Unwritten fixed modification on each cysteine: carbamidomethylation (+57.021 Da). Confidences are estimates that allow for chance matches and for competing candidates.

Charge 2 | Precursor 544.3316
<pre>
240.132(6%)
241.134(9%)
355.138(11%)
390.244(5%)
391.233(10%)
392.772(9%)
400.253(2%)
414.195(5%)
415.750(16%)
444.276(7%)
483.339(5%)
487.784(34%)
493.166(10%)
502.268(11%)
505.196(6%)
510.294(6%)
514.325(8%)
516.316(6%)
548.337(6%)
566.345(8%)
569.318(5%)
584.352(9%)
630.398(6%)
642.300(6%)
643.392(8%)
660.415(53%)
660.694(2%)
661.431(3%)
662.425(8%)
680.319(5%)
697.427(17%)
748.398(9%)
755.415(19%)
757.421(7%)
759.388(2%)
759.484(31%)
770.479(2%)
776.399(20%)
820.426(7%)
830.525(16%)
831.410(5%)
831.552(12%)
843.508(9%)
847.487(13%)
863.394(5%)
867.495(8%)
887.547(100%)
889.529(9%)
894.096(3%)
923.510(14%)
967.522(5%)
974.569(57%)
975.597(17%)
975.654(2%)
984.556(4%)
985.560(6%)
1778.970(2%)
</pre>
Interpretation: LSGAVIRPFK
Match confidence: very high
Mods: none; Chemical formula: C51H86N14O12; Calculated mass: 1086.6550 Da; Precursor mass error: -5.8 ppm; Explained intensity: 49%; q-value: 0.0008; Protein: Serine palmitoyltransferase 3 (Sptlc3, Q8BG54); Precursor neutral mass: 1086.649 Da
Marked peaks: 887.55 [y8]; 974.57 [y9]; 660.42 [y5]; 487.78 [y9++]; 759.48 [y6]; 697.43 [b7]; 830.53 [y7]; 391.23 [y3]; 643.39 [y5-NH3]; 444.28 [y8++]; 240.13 [b3-H2O]

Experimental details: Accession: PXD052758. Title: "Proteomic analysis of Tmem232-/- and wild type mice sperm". Sample: Mus musculus. The study asks how loss of the transmembrane protein TMEM232 causes immotile, malformed sperm and male infertility in mice. Sperm from caudal epididymides of three Tmem232 knockout and three wild-type adult mice were compared by TMT-labelled quantitative proteomics. Sample details: material: sperm from caudal epididymis; time: 8 weeks old; multiplexed genotypes: Tmem232 knockout and wild type. Proteins were proteolysed with trypsin. The mass spectrometer used for acquisition was timsTOF Pro. Where isotope peaks gave a fragment's charge, it was converted to its singly charged m/z.